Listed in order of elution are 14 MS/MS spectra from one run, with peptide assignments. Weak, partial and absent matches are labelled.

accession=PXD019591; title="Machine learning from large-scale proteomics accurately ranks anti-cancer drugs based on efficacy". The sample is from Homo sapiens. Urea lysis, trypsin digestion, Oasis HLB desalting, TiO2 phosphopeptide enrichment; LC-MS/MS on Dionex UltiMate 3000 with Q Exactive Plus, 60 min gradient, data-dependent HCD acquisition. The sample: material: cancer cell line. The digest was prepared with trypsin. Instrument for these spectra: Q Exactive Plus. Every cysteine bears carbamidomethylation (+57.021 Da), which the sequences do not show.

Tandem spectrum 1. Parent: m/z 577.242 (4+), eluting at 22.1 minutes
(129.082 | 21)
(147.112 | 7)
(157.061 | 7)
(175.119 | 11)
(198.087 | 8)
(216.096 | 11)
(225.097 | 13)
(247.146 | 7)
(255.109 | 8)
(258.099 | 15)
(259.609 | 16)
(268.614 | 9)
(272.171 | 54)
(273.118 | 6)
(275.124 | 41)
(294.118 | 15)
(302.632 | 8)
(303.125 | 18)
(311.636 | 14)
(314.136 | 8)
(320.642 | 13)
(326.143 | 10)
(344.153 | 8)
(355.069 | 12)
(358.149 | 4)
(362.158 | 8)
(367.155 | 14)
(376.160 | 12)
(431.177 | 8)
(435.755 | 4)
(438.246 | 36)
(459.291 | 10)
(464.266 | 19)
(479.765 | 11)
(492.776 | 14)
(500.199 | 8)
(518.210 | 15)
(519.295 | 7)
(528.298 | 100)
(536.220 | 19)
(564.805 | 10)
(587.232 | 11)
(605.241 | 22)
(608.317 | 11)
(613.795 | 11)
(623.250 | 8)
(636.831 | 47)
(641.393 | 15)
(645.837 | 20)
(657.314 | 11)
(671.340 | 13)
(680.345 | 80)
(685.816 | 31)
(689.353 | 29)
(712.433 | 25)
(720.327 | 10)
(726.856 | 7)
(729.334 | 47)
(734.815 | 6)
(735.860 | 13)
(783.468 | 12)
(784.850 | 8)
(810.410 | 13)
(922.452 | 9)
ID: HHSSSSQSGSSIQRHS[Phospho]PS[Phospho]PR
Probability: 85%
Other candidates: HHSSS[Phospho]SQSGSSIQRHSPS[Phospho]PR [5%]
Positional isomers that this scan does not fully resolve.
Fragment ions, assuming the first:
175.119 y_1
216.096 b_4-H2O(2+)
225.097 b_4(2+)
255.109 int QSG-H2O
259.609 b_5-H2O(2+)
268.614 b_5(2+)
272.171 y_2
273.118 int QSG
275.124 b_2
303.125 b_6-H2O(2+)
362.158 b_3
367.155 b_7-H2O(2+)
376.160 b_7(2+)
431.177 b_4-H2O
438.246 y_4-H3PO4
518.210 b_5-H2O
536.220 b_5
605.241 b_6-H2O
613.795 y_10-H3PO4(2+)
623.250 b_6
657.314 y_11-H3PO4(2+)
685.816 y_12-H3PO4(2+)
729.334 y_13-H3PO4(2+)
734.815 y_12(2+)

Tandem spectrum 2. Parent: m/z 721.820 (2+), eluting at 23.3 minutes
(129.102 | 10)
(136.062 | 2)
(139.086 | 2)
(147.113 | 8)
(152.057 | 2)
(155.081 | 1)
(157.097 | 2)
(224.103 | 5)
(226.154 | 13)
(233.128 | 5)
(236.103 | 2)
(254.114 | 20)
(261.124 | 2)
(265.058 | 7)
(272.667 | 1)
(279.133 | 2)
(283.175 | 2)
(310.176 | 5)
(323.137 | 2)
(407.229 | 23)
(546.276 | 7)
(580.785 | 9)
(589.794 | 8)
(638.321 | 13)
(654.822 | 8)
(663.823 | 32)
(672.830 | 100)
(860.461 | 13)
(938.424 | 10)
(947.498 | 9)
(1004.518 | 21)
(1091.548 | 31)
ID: S[Phospho]PSSGSGGGGPKPYK
Probability: 99%
Other candidates: none
Fragment ions:
129.102 y_1-H2O
147.113 y_1
155.081 int GP
226.154 int PK
233.128 int PY-CO
254.114 b_3-H3PO4
261.124 int PY
265.058 b_2
283.175 int GPK
310.176 y_2
407.229 y_3
546.276 y_12(2+)
580.785 y_13-H2O(2+)
589.794 y_13(2+)
638.321 y_14(2+)
672.830 p-H3PO4(2+)
860.461 y_9
947.498 y_10
1004.518 y_11
1091.548 y_12

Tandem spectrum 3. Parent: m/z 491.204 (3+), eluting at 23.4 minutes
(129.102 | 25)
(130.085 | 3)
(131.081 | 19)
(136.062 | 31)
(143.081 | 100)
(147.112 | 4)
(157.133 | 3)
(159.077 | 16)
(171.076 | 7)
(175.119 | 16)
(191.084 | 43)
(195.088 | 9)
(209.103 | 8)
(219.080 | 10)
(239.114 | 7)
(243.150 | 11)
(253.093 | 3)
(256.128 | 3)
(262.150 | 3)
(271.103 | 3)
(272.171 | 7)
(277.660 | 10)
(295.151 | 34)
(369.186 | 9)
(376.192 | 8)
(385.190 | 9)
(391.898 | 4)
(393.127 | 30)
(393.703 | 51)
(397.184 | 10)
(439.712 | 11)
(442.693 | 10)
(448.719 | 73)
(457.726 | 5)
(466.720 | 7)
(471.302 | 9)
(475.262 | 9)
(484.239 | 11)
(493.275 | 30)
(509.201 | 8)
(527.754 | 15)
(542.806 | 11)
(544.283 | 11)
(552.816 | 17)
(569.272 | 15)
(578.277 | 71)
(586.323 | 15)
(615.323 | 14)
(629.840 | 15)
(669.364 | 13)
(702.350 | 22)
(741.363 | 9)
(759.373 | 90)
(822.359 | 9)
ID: SMTSAHGSAS[Phospho]VNSR
Probability: 95%
Other candidates: none
Fragment ions:
175.119 y_1
191.084 a_2
219.080 b_2
262.150 y_2
376.192 y_3
397.184 int TSAH
448.719 y_9-H3PO4(2+)
475.262 y_4
484.239 y_10-H3PO4(2+)
527.754 y_11-H3PO4(2+)
544.283 y_5-H3PO4
578.277 y_12-H3PO4(2+)
615.323 y_6-H3PO4
702.350 y_7-H3PO4
759.373 y_8-H3PO4

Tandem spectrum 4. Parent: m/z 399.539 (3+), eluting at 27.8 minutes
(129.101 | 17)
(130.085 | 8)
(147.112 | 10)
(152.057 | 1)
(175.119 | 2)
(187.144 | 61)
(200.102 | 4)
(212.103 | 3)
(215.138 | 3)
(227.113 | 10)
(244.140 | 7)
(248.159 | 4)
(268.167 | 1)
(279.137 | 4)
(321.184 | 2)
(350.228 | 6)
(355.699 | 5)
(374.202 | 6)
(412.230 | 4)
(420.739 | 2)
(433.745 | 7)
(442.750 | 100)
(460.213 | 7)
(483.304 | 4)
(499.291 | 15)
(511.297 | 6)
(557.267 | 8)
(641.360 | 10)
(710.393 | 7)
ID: SNERT[Phospho]VILGK
Probability: 30%
Other candidates: S[Phospho]NERTVILGK [5%]
Positional isomers that this scan does not fully resolve.
Fragment ions, assuming the first:
129.101 y_1-H2O
130.085 y_1-NH3
147.112 y_1
355.699 y_6(2+)
433.745 y_7(2+)
710.393 y_6

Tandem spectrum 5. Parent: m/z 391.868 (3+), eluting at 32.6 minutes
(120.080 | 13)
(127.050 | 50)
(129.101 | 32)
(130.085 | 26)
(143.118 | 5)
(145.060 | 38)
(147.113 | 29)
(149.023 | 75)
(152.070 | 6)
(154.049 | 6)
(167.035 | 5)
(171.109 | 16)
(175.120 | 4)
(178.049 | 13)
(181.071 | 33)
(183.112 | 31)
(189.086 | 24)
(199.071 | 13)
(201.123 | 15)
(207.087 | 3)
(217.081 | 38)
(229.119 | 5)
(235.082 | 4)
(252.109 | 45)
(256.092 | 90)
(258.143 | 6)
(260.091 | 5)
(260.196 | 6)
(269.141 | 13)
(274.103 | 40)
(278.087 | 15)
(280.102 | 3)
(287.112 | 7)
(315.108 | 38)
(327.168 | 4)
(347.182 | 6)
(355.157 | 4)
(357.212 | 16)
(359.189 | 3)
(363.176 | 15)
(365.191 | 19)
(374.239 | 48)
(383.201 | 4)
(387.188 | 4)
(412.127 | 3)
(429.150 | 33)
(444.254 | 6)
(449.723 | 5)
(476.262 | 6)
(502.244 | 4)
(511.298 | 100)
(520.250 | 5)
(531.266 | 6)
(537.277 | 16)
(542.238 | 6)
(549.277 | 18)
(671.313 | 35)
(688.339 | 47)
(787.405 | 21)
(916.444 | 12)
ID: unknown

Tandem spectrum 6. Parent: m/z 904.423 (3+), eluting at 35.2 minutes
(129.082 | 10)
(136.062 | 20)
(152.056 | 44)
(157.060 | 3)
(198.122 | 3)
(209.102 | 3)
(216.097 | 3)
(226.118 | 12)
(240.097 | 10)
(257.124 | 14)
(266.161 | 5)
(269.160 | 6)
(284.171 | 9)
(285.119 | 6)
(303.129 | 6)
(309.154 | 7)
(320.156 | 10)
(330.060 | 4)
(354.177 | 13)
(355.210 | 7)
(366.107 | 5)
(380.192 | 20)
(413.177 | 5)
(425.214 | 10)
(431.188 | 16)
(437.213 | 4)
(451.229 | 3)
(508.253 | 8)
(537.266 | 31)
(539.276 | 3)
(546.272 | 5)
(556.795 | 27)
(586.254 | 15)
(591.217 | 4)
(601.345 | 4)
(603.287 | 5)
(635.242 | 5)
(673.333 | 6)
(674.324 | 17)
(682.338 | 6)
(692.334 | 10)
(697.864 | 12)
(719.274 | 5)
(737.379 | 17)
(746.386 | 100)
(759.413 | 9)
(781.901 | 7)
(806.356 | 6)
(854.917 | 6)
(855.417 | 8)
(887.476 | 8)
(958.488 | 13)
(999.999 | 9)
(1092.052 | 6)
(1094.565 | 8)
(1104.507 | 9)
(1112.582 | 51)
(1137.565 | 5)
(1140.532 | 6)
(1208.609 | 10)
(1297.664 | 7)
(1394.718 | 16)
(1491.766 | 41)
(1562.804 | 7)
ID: SSQQPST[Phospho]PQQAPPGQPQQGTFVAHK
Probability: 90%
Other candidates: SSQQPS[Phospho]TPQQAPPGQPQQGTFVAHK [10%]
Positional isomers that this scan does not fully resolve.
Fragment ions, assuming the first:
157.060 b_2-H2O
198.122 int QP-CO
209.102 int AH
216.097 int SQ
226.118 int QP
257.124 int QQ
266.161 y_2-H2O
284.171 y_2
285.119 b_3-H2O
303.129 b_3
354.177 int QQP
355.210 y_3
366.107 int PST[Phospho]
380.192 int PPGQ
413.177 b_4-H2O
425.214 int PQQA
431.188 b_4
508.253 int PGQPQ
556.795 y_10(2+)
591.217 int PST[Phospho]PQ
601.345 y_5
697.864 y_13(2+)
719.274 int PST[Phospho]PQQ
737.379 y_14-H2O(2+)
746.386 y_14(2+)
759.413 y_7
781.901 y_15(2+)
887.476 y_8
958.488 y_18(2+)
1092.052 y_21-H3PO4(2+)
1094.565 y_10-H2O
1112.582 y_10
1297.664 y_12
1394.718 y_13
1491.766 y_14
1562.804 y_15

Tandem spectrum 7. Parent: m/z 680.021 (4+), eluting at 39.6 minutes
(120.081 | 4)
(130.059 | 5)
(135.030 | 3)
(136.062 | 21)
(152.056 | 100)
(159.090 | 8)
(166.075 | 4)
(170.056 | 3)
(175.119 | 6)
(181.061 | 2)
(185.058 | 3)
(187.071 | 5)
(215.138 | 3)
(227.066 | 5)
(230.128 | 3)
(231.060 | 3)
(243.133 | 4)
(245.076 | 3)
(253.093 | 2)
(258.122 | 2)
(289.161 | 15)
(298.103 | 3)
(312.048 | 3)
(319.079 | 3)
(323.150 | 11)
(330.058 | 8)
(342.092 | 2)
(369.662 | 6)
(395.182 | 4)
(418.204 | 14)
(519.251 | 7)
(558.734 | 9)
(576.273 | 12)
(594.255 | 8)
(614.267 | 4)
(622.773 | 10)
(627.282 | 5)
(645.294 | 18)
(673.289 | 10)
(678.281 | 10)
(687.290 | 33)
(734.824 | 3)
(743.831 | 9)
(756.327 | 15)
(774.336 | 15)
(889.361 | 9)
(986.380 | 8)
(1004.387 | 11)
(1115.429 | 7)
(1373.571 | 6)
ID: WAHDKFSGEEGEIEDDES[Phospho]GTENR
Probability: 99%
Other candidates: none
Fragment ions:
120.081 immonium F
159.090 immonium W
175.119 y_1
187.071 int GE
215.138 int EI-CO
227.066 int ED-H2O
230.128 a_2
231.060 int DD
243.133 int EI
245.076 int ED
253.093 int HD
258.122 b_2
289.161 y_2
323.150 y_6-H3PO4(2+)
395.182 b_3
418.204 y_3
519.251 y_4
576.273 y_5
594.255 b_10(2+)
622.773 b_11(2+)
645.294 y_6-H3PO4
678.281 b_12-H2O(2+)
687.290 b_12(2+)
734.824 b_13-H2O(2+)
743.831 b_13(2+)
774.336 y_7-H3PO4
889.361 y_8-H3PO4
1004.387 y_9-H3PO4
1373.571 b_12

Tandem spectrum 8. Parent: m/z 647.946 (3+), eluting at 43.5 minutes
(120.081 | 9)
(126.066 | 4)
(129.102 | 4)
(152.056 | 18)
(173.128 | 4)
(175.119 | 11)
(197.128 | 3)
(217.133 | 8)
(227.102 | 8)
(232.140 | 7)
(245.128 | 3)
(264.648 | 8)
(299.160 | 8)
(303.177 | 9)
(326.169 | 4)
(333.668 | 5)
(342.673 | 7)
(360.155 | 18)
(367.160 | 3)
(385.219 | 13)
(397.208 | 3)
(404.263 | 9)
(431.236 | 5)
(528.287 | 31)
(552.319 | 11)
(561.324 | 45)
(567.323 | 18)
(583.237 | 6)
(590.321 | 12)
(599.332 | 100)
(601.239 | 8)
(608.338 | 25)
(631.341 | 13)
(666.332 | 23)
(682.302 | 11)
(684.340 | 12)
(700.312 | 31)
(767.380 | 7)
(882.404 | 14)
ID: VPEASSEPFDTSS[Phospho]PQAGR
Probability: 90%
Other candidates: VPEASSEPFDTS[Phospho]SPQAGR [5%]
Positional isomers that this scan does not fully resolve.
Fragment ions, assuming the first:
120.081 immonium F
175.119 y_1
197.128 b_2
232.140 y_2
264.648 y_5(2+)
299.160 y_6-H3PO4(2+)
303.177 y_3
326.169 b_3
342.673 y_7-H3PO4(2+)
360.155 int PFD
397.208 b_4
431.236 y_4
528.287 y_5
682.302 b_7-H2O
684.340 y_7-H3PO4
700.312 b_7

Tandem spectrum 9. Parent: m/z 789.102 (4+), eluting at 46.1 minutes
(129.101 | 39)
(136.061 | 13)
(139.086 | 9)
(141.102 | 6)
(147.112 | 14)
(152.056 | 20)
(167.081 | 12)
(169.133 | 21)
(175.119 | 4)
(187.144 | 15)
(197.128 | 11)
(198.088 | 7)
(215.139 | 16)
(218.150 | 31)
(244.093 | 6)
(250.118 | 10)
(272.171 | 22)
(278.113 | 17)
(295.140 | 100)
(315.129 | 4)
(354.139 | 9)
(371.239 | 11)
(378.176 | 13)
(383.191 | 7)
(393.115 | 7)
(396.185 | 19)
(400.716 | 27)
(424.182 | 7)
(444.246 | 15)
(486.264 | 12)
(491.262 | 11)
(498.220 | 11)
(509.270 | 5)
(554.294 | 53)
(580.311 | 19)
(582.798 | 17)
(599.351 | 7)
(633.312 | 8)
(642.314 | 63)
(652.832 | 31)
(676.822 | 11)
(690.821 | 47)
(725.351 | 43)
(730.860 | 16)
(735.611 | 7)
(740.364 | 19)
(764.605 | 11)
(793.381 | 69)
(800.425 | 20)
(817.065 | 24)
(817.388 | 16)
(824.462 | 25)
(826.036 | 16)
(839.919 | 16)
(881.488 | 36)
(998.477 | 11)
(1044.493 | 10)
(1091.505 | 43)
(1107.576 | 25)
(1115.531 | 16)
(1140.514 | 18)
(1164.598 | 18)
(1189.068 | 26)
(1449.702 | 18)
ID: S[Phospho]PQTLAPVGEDAMKTPS[Phospho]PAAEDAREPEAK
Probability: 99%
Other candidates: none
Fragment ions:
129.101 y_1-H2O
147.112 y_1
167.081 b_2-H3PO4
169.133 int PV-CO
187.144 int TL-CO
197.128 int PV
215.139 int TL
218.150 y_2
295.140 b_3-H3PO4
383.191 int PVGE
393.115 b_3
396.185 b_4-H3PO4
400.716 y_7(2+)
444.246 y_4
498.220 int PVGED
509.270 b_5-H3PO4
580.311 b_6-H3PO4
633.312 y_12-H2O(2+)
642.314 y_12(2+)
676.822 y_13-H3PO4(2+)
725.351 y_14-H3PO4(2+)
764.605 p-H3PO4(4+)
800.425 y_7
826.036 y_23(3+)
839.919 y_16-H3PO4(2+)
998.477 y_19-H3PO4(2+)
1044.493 y_9
1091.505 y_21-H3PO4(2+)
1115.531 y_10
1449.702 y_14-H3PO4

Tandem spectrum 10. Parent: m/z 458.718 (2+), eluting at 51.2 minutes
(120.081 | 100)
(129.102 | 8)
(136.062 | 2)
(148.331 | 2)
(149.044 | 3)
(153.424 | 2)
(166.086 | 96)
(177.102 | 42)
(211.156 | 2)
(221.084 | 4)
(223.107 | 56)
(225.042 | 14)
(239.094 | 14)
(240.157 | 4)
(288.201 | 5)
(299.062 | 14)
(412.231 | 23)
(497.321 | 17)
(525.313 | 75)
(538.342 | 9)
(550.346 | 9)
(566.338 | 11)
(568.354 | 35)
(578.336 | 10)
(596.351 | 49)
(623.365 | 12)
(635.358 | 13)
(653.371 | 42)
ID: no reliable match

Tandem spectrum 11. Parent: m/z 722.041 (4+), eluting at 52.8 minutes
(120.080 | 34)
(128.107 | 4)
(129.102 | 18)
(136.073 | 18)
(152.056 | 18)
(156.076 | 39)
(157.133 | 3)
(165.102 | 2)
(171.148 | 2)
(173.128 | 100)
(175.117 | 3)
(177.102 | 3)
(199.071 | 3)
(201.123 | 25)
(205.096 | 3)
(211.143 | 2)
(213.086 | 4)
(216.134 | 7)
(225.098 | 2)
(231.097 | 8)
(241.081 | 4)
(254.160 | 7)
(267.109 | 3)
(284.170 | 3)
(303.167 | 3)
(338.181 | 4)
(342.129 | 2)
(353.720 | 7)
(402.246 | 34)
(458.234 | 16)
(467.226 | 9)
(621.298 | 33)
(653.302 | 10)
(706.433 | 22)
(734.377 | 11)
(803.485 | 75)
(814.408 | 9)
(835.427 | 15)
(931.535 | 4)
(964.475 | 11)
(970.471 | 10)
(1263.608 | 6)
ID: SLLSHEFQDET[Phospho]DT[Phospho]EEETLYSSKH
Probability: 70%
Other candidates: SLLS[Phospho]HEFQDETDT[Phospho]EEETLYSSKH [15%]
Positional isomers that this scan does not fully resolve.
Fragment ions, assuming the first:
120.080 immonium F
136.073 immonium Y
156.076 y_1
173.128 a_2
177.102 y_3-H2O(2+)
201.123 b_2
213.086 int ET-H2O
216.134 int SK
225.098 int SH
231.097 int ET
267.109 int HE
284.170 y_2
303.167 int SSK
338.181 int LSH
458.234 y_4
467.226 int LSHE
621.298 y_5
653.302 y_11-H3PO4(2+)
734.377 y_6
814.408 b_7
835.427 y_7
964.475 y_8

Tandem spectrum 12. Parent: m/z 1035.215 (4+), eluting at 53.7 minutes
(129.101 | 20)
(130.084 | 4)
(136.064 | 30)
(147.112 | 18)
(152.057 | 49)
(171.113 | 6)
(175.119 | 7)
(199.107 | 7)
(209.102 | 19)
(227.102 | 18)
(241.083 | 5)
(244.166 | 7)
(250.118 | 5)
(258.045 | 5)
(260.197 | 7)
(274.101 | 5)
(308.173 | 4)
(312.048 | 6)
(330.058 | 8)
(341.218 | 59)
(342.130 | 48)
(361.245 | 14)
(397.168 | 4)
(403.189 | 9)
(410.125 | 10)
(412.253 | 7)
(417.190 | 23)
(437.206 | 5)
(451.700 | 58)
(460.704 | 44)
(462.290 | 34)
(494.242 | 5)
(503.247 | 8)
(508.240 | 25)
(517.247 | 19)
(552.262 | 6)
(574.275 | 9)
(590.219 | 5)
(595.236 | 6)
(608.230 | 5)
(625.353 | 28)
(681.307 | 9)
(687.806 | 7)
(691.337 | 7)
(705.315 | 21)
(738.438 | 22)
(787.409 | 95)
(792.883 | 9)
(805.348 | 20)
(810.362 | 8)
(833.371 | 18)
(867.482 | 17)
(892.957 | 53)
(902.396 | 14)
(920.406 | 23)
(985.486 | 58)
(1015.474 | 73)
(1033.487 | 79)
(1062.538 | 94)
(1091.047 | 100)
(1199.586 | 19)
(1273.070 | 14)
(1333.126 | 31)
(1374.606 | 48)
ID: AHVEHMQSLPEDPLETS[Phospho]KEEEELNDSSEELYTTIK
Probability: 55%
Other candidates: AHVEHMQSLPEDPLET[Phospho]SKEEEELNDSSEELYTTIK [35%]
Positional isomers that this scan does not fully resolve.
Fragment ions, assuming the first:
129.101 y_1-H2O
130.084 y_1-NH3
147.112 y_1
199.107 int PE-CO
209.102 b_2
227.102 int PE
260.197 y_2
308.173 b_3
342.130 int PED
361.245 y_3
397.168 int HMQ
417.190 b_7(2+)
437.206 b_4
451.700 b_8-H2O(2+)
460.704 b_8(2+)
462.290 y_4
508.240 b_9-H2O(2+)
517.247 b_9(2+)
552.262 int PEDPL
574.275 b_5
608.230 int PLETS[Phospho]
625.353 y_5
681.307 int PEDPLE
687.806 b_12(2+)
691.337 y_12-H2O(2+)
705.315 b_6
738.438 y_6
792.883 b_14(2+)
833.371 b_7
867.482 y_7
902.396 b_8-H2O
920.406 b_8
1015.474 b_9-H2O
1033.487 b_9
1374.606 b_12

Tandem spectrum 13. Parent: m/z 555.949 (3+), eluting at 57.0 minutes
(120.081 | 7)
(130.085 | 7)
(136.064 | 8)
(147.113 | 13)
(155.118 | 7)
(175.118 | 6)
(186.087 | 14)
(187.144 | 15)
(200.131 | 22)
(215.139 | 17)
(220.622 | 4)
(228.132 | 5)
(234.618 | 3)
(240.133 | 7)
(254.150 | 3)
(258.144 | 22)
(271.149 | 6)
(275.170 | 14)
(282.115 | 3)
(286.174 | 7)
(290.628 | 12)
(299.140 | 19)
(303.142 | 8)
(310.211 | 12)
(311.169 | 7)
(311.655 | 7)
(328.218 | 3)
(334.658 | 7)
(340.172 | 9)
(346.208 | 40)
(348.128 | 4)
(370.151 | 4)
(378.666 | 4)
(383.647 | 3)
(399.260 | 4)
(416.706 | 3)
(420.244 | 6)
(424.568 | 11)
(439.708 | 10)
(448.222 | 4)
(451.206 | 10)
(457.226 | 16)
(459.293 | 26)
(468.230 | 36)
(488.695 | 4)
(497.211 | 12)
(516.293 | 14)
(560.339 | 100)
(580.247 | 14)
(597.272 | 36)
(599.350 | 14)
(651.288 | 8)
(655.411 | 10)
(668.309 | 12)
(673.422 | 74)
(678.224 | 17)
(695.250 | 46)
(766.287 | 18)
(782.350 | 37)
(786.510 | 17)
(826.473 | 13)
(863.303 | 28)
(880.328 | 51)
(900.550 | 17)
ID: unknown

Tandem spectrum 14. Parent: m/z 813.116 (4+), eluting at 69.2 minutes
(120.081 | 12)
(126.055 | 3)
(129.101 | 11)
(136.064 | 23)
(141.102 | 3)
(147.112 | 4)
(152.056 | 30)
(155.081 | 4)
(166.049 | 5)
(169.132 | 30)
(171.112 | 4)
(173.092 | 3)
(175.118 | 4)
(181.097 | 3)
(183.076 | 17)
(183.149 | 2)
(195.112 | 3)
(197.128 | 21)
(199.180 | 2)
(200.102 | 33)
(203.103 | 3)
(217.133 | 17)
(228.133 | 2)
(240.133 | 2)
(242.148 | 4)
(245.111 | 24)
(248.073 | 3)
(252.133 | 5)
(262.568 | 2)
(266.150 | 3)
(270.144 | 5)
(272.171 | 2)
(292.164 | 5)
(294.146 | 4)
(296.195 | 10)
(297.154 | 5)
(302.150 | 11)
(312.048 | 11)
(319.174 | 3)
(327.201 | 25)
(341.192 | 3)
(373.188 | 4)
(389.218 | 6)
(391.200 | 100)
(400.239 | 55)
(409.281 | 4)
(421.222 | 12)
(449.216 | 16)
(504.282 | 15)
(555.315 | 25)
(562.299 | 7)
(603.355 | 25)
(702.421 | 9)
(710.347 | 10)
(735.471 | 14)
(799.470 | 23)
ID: AQPFGFIDS[Phospho]DTDAEEERIPAT[Phospho]PVVIPM[Oxidation]K
Probability: 40%
Other candidates: AQPFGFIDS[Phospho]DT[Phospho]DAEEERIPATPVVIPM[Oxidation]K [25%]; AQPFGFIDSDT[Phospho]DAEEERIPAT[Phospho]PVVIPM[Oxidation]K [25%]
Positional isomers that this scan does not fully resolve.
Fragment ions, assuming the first:
120.081 immonium F
129.101 y_1-H2O
147.112 y_1
169.132 int PV-CO
183.076 b_2-NH3
197.128 int PV
200.102 b_2
294.146 y_2
296.195 int PVV
297.154 b_3
302.150 int PFG
327.201 y_3-CH4SO
373.188 y_3-H2O
391.200 y_3
400.239 y_7(2+)
409.281 int PVVI
449.216 int PFGF
504.282 y_4
562.299 int PFGFI
603.355 y_5
702.421 y_6
735.471 y_7-CH4SO
799.470 y_7